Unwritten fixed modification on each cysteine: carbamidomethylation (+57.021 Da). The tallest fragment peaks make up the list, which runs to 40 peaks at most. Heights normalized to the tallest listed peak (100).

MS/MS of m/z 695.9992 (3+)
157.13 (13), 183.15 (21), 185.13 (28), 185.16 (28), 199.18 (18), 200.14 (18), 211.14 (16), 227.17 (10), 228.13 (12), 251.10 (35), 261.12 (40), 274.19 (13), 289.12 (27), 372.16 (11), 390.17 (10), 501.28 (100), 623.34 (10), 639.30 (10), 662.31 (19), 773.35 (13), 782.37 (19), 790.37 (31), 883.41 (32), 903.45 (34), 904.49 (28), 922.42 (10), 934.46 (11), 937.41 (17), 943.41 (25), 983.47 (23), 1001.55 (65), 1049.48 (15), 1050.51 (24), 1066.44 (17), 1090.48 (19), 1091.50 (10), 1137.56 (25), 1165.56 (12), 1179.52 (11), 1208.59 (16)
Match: VIEYHADDFLTNEQTYK (90%)
Modifications: none
Precursor mass error: +3.2 ppm
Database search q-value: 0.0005
Precursor neutral mass: 2084.976 Da
Peak assignments:
- 782.37: y6
- 883.41: y7
- 937.41: y15++
- 943.41: b8
- 1090.48: b9
- 185.16: a2

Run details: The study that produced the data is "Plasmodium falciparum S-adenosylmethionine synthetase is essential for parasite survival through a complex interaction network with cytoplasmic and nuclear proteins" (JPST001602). Sample details: organism: Plasmodium falciparum; strain: NF54; extract: streptavidin pull-down of biotinylated proteins; method: nanoLC-MS/MS Orbitrap Exploris 480 DDA positive mode. Enzyme used for proteolysis: trypsin. Tandem mass spectra were obtained by HCD.